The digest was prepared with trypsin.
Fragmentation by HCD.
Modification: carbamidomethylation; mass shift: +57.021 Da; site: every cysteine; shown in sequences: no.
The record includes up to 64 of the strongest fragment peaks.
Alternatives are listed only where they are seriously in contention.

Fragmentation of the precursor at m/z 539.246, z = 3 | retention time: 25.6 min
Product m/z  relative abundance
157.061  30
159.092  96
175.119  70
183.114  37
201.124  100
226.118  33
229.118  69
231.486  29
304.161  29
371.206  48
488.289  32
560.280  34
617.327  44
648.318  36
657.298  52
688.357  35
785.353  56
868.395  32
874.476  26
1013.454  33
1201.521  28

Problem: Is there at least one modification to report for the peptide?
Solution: No, nothing to report.

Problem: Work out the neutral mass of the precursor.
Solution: With 1.00728 as the proton mass, (m/z − 1.00728) × 3 = 1614.716 Da.

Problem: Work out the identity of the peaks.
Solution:
175.12 → y1 +R
304.16 → y2 +E
657.30 → y5 +SEH
785.35 → y6 +Q
1013.45 → y8 +DL
1201.52 → y10 +GM
229.12 → b2 +VE
201.12 → a2
159.09 → Imm-W

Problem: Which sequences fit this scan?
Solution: VEWGMDLQSEHER
Estimated confidence: 99%

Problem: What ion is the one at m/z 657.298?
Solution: m/z 657.298 is assigned as y5, that is, the last 5 residues (SEHER), charge 1+.

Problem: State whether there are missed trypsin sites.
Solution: Zero missed sites.

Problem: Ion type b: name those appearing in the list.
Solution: b2.

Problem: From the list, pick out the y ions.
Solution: y1, y2, y5, y6, y8 and y10.